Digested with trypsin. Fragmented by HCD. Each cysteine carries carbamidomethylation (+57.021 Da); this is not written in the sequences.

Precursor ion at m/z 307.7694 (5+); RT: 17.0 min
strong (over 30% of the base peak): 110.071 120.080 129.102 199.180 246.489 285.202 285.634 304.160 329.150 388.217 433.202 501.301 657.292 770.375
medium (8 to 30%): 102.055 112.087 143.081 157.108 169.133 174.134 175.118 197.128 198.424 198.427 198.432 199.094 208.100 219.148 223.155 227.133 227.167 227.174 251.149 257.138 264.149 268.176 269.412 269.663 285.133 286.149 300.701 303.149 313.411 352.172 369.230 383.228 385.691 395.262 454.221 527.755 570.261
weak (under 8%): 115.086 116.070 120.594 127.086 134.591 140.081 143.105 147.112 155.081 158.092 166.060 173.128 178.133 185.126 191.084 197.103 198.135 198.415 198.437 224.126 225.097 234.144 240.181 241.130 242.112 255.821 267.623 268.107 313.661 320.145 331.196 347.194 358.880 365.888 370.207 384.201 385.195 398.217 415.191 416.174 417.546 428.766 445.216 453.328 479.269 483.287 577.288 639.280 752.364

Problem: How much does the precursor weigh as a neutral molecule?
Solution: 1533.811 Da, i.e. (m/z − 1.00728) × 5.

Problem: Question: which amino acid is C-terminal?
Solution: Arginine [R].

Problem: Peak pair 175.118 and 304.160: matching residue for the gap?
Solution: The spacing comes out at 129.042. That corresponds to glutamate (E), residue mass 129.043.

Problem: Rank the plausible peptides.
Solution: RKPVFHLSHEER - 99%

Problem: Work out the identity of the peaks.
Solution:
175.118,y1
304.160,y2
433.202,y3
570.261,y4
285.634,y4(2+)
657.292,y5
329.150,y5(2+)
770.375,y6
385.691,y6(2+)
454.221,y7(2+)
303.149,y7(3+)
527.755,y8(2+)
352.172,y8(3+)
577.288,y9(2+)
385.195,y9(3+)
417.546,y10(3+)
285.202,b2
143.105,b2(2+)
383.228,b6(2+)
255.821,b6(3+)
483.287,b8(2+)
157.108,y1-H2O
158.092,y1-NH3
286.149,y2-H2O
415.191,y3-H2O
416.174,y3-NH3
208.100,y3-H2O(2+)
639.280,y5-H2O
320.145,y5-H2O(2+)
752.364,y6-H2O
445.216,y7-H2O(2+)
268.176,b2-NH3
134.591,b2-NH3(2+)
169.133,PV-CO internal
197.103,SH-CO internal
197.128,PV internal
223.155,HL-CO internal
225.097,SH internal
251.149,HL internal
257.138,FH-CO internal
285.133,FH internal
384.201,VFH internal
398.217,FHL internal
102.055,Imm-E
110.071,Imm-H
112.087,Imm-R-NH3
120.080,Imm-F